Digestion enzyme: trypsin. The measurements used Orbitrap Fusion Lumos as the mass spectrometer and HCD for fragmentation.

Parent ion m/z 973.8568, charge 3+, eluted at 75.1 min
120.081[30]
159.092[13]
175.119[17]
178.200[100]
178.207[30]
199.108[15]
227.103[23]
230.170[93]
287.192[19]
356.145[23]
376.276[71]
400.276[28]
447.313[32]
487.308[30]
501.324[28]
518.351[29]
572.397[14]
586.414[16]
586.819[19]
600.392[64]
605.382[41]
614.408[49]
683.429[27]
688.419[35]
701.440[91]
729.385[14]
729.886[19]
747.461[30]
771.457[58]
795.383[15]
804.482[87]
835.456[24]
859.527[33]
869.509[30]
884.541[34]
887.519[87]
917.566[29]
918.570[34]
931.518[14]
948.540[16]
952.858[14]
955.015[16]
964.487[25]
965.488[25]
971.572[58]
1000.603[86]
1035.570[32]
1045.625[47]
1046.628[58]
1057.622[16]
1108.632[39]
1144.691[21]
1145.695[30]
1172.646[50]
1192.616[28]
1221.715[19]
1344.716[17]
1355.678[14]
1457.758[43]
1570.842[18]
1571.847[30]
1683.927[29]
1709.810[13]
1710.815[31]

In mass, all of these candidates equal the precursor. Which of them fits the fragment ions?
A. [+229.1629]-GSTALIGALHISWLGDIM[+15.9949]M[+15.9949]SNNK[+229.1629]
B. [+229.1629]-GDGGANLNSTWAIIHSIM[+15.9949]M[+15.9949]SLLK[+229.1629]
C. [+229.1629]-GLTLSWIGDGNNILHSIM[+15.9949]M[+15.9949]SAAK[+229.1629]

C ([+229.1629]-GLTLSWIGDGNNILHSIM[+15.9949]M[+15.9949]SAAK[+229.1629]). Totals of matched b and y ions: 2 for A, 2 for B and 16 for C.

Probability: 0.99
Peak assignments: 376.276 -> y1, 447.313 -> y2, 518.351 -> y3, 605.382 -> y4, 287.192 -> b1, 400.276 -> b2, 501.324 -> b3, 614.408 -> b4, 701.440 -> b5, 887.519 -> b6, 1000.603 -> b7, 1057.622 -> b8, 1172.646 -> b9, 1457.758 -> b12, 1570.842 -> b13, 1683.927 -> b14, 688.419 -> y5-CH4SO, 835.456 -> y6-CH4SO, 948.540 -> y7-CH4SO, 1035.570 -> y8-CH4SO, 683.429 -> b5-H2O, 869.509 -> b6-H2O, 586.414 -> a4, 859.527 -> a6, 159.092 -> imm(W), 230.170 -> whole tag, 1571.847 -> b13 iso1